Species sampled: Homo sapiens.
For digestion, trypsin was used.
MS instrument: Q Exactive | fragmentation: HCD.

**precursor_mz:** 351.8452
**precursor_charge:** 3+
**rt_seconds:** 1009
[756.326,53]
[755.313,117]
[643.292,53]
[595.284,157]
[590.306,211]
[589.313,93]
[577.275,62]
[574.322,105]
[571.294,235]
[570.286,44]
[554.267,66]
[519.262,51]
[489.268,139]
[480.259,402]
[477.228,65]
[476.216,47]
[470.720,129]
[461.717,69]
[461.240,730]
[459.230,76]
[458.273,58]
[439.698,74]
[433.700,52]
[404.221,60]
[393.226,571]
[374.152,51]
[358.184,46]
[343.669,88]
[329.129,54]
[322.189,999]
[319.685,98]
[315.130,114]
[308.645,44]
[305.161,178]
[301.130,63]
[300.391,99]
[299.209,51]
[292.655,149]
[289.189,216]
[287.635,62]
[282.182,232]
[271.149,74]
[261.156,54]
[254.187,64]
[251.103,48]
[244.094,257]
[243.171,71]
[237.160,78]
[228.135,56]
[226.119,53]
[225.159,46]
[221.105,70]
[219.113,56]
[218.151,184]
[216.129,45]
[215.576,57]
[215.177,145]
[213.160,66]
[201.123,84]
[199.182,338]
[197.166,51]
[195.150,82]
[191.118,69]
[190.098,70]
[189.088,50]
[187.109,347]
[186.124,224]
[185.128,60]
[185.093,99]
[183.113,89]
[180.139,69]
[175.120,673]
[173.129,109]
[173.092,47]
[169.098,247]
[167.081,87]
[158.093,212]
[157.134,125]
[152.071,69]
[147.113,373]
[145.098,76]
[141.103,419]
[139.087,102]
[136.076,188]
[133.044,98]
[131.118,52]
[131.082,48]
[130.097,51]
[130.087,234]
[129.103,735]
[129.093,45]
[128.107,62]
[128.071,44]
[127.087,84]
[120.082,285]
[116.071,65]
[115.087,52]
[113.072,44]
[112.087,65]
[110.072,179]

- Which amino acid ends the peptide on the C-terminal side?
  Arginine (R)

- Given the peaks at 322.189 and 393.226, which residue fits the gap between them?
  Here the gap is 71.037, a match for alanine (A) with its residue mass of 71.037.

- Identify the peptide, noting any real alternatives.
  LK[+57.0215]C[+57.0215]DSAFR
Reliability: 85%
Competing matches: n/a

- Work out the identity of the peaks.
    112.087 immonium R-NH3
  120.082 immonium F
  133.044 immonium C(cam)
  141.103 b2-H2O^2+
  158.093 y1-NH3
  175.120 y1
  282.182 b2-NH3
  287.635 b4^2+
  299.209 b2
  305.161 y2-NH3
  322.189 y2
  393.226 y3
  461.717 y7-H2O^2+
  470.720 y7^2+
  480.259 y4
  577.275 y5-H2O
  595.284 y5
  643.292 b5-H2O
  755.313 y6